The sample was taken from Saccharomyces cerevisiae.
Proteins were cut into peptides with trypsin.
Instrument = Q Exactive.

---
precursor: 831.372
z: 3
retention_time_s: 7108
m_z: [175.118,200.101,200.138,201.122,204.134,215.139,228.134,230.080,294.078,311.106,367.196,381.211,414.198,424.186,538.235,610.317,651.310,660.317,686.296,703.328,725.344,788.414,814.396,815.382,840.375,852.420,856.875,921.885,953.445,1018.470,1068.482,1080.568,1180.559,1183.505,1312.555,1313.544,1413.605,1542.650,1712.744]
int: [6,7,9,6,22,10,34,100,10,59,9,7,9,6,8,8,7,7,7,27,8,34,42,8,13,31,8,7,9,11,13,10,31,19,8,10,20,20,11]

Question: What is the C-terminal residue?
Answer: Lysine, K.

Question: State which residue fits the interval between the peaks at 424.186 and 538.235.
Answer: The observed gap, 114.049, agrees with the residue mass of asparagine (N), 114.043.

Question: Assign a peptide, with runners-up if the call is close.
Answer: YM[Oxidation]INIEGIETEDDLDDDKYGK
Confidence in the match: confident, 99%

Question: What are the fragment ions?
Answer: internal IN-CO 200.138 | y2 204.134 | internal IN 228.134 | b2 311.106 | y3 367.196 | internal NIEG 414.198 | b3 424.186 | b4 538.235 | y5 610.317 | b5 651.310 | y6 725.344 | y7 840.375 | y15(2+) 856.875 | y8 953.445 | y9 1068.482 | b10 1180.559 | y10 1183.505 | y11 1312.555 | y12 1413.605 | y13 1542.650 | y15 1712.744

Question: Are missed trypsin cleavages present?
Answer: Yes, 1; the enzyme did not cut after K18.

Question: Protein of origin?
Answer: Transmembrane 9 superfamily member 3 (TMN3, P40071), residues 328 to 348.

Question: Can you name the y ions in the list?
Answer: y2, y3, y5, y6, y7, y8, y9, y10, y11, y12, y13 and y15.